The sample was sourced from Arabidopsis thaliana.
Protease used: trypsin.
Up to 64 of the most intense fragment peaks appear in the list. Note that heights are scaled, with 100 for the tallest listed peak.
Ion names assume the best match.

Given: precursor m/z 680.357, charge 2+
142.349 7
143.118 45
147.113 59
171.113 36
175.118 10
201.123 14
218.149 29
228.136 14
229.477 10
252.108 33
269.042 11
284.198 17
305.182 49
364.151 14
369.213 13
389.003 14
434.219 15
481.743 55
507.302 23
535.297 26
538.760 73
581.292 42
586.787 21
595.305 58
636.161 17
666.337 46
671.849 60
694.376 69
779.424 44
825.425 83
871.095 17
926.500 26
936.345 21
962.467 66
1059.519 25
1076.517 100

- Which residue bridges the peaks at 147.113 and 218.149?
  The observed gap, 71.036, agrees with the residue mass of alanine (A), 71.037.

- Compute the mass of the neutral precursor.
  1358.699 Da. Working: subtract the proton mass 1.00728 from the m/z, then multiply by 2.

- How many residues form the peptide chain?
  Residues: 12.

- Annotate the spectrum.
  147.11 y1, 218.15 y2, 305.18 y3, 434.22 y4, 581.29 y5, 694.38 y6, 825.43 y7, 962.47 y8, 481.74 y8 2+, 1076.52 y9, 538.76 y9 2+, 595.31 y10 2+, 171.11 b2, 284.20 b3, 535.30 b5, 666.34 b6, 779.42 b7, 926.50 b8, 201.12 y2-NH3, 586.79 y10-NH3 2+, 143.12 a2, 507.30 a5, 671.85 precursor-NH3 2+, 228.14 int(IN), 252.11 int(NH), 364.15 int(FES)

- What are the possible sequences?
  {"GLINHMLFESAK": "99%"}

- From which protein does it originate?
  Complex 1 LYR protein domain-containing protein (Q9LUU1), residues 91 to 102 (not unique: other genes encoding it, 2).

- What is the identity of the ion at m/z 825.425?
  What appears at m/z 825.425 is y7, namely the last 7 residues (MLFESAK), charge 1+.